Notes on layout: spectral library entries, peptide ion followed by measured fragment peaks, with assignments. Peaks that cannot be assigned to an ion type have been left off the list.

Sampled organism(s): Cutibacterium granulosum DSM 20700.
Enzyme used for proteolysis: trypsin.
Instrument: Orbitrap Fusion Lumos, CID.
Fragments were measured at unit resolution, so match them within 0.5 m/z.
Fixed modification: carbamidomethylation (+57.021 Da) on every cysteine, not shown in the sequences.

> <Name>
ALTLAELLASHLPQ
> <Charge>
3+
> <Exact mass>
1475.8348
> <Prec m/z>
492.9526
#mass/charge int Ion
147.04 7 y_1
157.06 16 a_2
185.09 23 b_2
227.08 4 y_2-NH3
244.12 100 y_2
286.20 8 b_3
357.24 27 y_3
358.29 7 y_3 13C
383.41 14 y_7^2
399.35 3 b_4
404.43 22 b_8-H2O^2
413.45 9 b_8^2
440.06 19 y_8^2 or b_9-H2O^2
448.90 8 b_9^2
470.39 3 b_5
487.08 56 prec-H2O^3
540.05 14 y_10^2
552.05 49 b_11-H2O^2
564.31 3 y_5-NH3
581.32 47 y_5
582.32 17 y_5 13C
596.49 9 y_11^2
599.33 7 b_6
634.37 2 y_6-H2O
647.06 100 y_12^2
652.36 68 y_6
653.36 29 y_6 13C
694.44 21 b_7-H2O or y_13-H2O^2
712.47 21 b_7
713.42 10 b_7 13C
765.48 6 y_7
825.60 8 b_8
826.51 5 b_8 13C
896.57 4 b_9
897.42 2 b_9 13C
1120.73 12 b_11
1121.74 8 b_11 13C
$$$$
How sure: 99%

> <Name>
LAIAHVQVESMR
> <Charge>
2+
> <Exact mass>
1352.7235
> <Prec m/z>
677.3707
#mass/charge int Ion
298.15 24 b_3
306.21 7 y_2
369.22 16 b_4
393.24 41 y_3
493.35 23 y_8^2
506.28 33 b_5
507.43 9 b_5 13C
522.16 15 y_4
528.98 61 y_9^2
577.47 7 a_6
585.69 40 y_10^2
604.44 7 y_5-NH3
605.39 63 b_6
606.32 17 b_6 13C
621.12 42 y_11^2
667.94 33 prec-H2O^2
733.49 69 b_7
734.48 24 b_7 13C
749.43 100 y_6
750.35 19 y_6 13C
832.57 13 b_8
848.48 79 y_7
849.58 22 y_7 13C
961.57 9 b_9
985.63 87 y_8
986.55 25 y_8 13C
1056.58 40 y_9
1057.66 21 y_9 13C
$$$$
How sure: 99%

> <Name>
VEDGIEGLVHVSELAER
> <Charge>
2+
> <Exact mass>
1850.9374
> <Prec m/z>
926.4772
#mass/charge int Ion
375.18 15 y_3
488.27 15 y_4
514.43 9 b_5
617.42 23 y_5
704.45 72 y_6
705.33 9 y_6 13C
785.47 10 y_7-H2O or a_8
803.59 38 y_7
813.44 14 b_8
877.10 9 y_16^2
940.53 100 y_8
941.59 41 y_8 13C
1039.66 55 y_9
1040.70 19 y_9 13C
1049.59 20 b_10
1148.81 24 b_11
1152.80 11 y_10
1209.73 24 y_11
1338.78 44 y_12
1477.90 10 b_14
$$$$
How sure: 99%